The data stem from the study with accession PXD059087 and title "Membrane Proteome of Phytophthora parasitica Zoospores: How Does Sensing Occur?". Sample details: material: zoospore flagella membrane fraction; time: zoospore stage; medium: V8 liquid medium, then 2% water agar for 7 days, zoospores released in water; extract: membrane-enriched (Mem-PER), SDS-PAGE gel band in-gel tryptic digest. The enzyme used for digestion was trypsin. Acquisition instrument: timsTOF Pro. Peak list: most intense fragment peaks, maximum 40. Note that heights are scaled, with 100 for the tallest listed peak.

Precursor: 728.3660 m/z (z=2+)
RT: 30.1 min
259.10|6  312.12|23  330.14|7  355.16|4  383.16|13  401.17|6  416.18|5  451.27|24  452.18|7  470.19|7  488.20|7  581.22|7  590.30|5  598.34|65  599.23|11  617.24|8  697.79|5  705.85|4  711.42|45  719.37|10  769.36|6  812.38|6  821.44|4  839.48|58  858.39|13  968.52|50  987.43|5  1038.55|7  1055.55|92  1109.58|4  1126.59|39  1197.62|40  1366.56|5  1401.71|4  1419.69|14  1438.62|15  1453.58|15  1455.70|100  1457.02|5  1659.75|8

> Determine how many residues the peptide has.
Number of residues: 12.

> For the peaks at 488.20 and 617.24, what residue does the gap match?
That is a gap of 129.04, so it matches glutamate (E) (residue mass 129.04).

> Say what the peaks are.
1055.55 y8
598.34 y4
839.48 y6
968.52 y7
711.42 y5
1197.62 y10
1126.59 y9
451.27 y3
312.12 b3-18
383.16 b4-18
858.39 b8
599.23 b6-18
617.24 b6
488.20 b5
330.14 b3
470.19 b5-18
401.17 b4
987.43 b9-18

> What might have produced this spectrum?
1. EEAASEQIFYLR, very high

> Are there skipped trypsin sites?
Count: 0.

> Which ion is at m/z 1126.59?
The m/z 1126.59 peak is y9, meaning the last 9 residues (ASEQIFYLR), charge 1+.